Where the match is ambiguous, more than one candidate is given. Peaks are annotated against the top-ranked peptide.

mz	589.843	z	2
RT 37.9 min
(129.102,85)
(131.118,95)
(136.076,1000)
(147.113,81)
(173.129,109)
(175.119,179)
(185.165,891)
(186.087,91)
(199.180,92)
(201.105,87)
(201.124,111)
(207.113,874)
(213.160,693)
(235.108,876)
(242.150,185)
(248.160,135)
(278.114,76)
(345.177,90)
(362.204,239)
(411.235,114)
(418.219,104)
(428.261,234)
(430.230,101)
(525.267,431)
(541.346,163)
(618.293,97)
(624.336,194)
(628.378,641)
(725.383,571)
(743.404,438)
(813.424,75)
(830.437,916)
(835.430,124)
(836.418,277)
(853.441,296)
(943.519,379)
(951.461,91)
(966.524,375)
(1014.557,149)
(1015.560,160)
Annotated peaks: 147.113 -> y1, 248.160 -> y2, 362.204 -> y3, 525.267 -> y4, 624.336 -> y5, 725.383 -> y6, 853.441 -> y7, 966.524 -> y8, 213.160 -> b2, 129.102 -> y1-H2O, 345.177 -> y3-NH3, 835.430 -> y7-H2O, 836.418 -> y7-NH3, 418.219 -> y7-H2O^2+, 1014.557 -> b9-H2O, 185.165 -> a2, 173.129 -> int(TV-CO), 201.124 -> int(TV), 242.150 -> int(LQ), 278.114 -> int(YN), 136.076 -> Y immonium, 1015.560 -> b9-H2O M+1
Putative IDs: {"VLLQTVYNTK": "very strong"}
Modifications: none
Chemical formula: C54H91N13O16
Share of listed intensity explained: 54%
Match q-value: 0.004
From protein: Basement membrane-specific heparan sulfate proteoglycan core protein (Hspg2, Q05793)
Taxon: Mus musculus
Measured neutral mass: 1177.671 Da
Order not shown by the fragments: V1-L2

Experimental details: Sample organism: Mus musculus. Recorded for this sample: material: liver extracellular matrix scaffold; genotype: wild type (Mfap2+/+ littermate); treatment: carbon tetrachloride (CCl4) injection; time: 8 weeks of CCl4; extract: decellularized insoluble matrix, in-solution digest. Proteins were proteolysed with trypsin. Instrument and fragmentation method: LTQ Orbitrap Elite, HCD.